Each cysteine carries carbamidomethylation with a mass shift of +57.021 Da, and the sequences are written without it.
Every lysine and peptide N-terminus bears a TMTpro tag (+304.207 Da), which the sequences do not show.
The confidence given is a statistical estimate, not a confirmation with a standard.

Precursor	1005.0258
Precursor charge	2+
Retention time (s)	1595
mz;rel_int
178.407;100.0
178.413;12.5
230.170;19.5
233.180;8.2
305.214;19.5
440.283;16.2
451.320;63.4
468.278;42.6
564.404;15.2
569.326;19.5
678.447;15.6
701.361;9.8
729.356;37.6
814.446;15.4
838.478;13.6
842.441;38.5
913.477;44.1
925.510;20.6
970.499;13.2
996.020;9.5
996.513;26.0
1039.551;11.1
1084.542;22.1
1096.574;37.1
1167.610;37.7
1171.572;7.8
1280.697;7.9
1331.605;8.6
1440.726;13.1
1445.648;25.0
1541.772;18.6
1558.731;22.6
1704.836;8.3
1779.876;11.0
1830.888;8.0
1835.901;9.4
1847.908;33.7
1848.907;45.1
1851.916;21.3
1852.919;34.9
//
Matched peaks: {"cleaved tag": 305.21, "a1": 440.28, "y1": 451.32, "b1": 468.28, "y2": 564.40, "b2": 569.33, "y3": 678.45, "a3": 701.36, "b3": 729.36, "a4": 814.45, "y4": 838.48, "b4": 842.44, "b5": 913.48, "y5": 925.51, "b6": 970.50, "prec-H2O++": 996.02, "prec-NH3++": 996.51, "y6": 1039.55, "b7": 1084.54, "y7": 1096.57, "y8": 1167.61, "b8": 1171.57, "y9": 1280.70, "b9": 1331.61, "y10": 1440.73, "b10": 1445.65, "y11": 1541.77, "b11": 1558.73}
Best match: YTCIAGNSCNIK - 0.99
Chemical formula: C73[13C]14H143N19[15N]4O26S2 | Precursor error: +0.2 ppm | Cleavages seen: 11 of 11 | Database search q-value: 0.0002 | Neutral mass: 2008.037 Da | Residues whose order the peaks leave open: none

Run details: The sample was sourced from Homo sapiens. Conditions of this sample: strain: HCT116; material: cell lysate; extract: soluble fraction after 48-58 °C heat gradient; multiplexed treatments: water control, O-acetyl-ADP-ribose, ADP-ribose, nicotinamide, NAD, AMP (1 mM each). Protein digestion was performed with trypsin. Tandem mass spectra were obtained on Orbitrap Fusion Lumos by means of HCD fragmentation.